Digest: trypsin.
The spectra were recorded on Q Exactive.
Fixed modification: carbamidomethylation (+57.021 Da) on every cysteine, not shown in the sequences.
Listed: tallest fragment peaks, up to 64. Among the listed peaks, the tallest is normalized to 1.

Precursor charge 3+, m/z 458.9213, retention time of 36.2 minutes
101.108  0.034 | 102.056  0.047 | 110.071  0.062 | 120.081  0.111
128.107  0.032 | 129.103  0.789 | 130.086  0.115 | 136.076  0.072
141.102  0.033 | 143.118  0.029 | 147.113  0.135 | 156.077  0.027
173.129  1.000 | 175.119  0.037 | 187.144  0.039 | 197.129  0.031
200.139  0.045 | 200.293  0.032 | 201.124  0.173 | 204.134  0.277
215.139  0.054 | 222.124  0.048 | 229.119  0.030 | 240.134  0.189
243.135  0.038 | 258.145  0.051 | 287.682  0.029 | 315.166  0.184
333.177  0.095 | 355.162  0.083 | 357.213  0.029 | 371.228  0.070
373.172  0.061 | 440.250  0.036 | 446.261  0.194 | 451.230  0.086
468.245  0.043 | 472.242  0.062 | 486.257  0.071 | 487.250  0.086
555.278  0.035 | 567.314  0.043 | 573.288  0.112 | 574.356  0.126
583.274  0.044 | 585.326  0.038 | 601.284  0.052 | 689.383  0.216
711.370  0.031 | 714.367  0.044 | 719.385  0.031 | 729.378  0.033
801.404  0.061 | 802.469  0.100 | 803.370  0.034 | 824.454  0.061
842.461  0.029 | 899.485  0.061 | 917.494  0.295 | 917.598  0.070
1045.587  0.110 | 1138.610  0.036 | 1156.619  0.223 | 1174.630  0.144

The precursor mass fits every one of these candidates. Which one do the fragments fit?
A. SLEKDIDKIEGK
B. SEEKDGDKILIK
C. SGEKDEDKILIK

A, sequence SLEKDIDKIEGK. b and y ions that find a matching peak: 14 for A, 2 for B and 2 for C.

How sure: 99%
Matched peaks: immonium K = 101.108, immonium E = 102.056, y1-18 = 129.103, y1-17 = 130.086, y1 = 147.113, a2 = 173.129, b2 = 201.124, y2 = 204.134, internal LE-28 = 215.139, internal DI = 229.119, internal EK-18 = 240.134, internal LE = 243.135, internal EK = 258.145, y5^2 = 287.682, y3-18 = 315.166, y3 = 333.177, internal EKD-18 = 355.162, internal KDI = 357.213, internal LEK = 371.228, internal EKD = 373.172, b4-18 = 440.250, y4 = 446.261, internal KDID = 472.242, internal LEKD = 486.257, b5-18 = 555.278, b5 = 573.288, y5 = 574.356, y6 = 689.383, b7 = 801.404, y7 = 802.469, y8-18 = 899.485, y8 = 917.494, y9 = 1045.587, y10-18 = 1156.619, y10 = 1174.630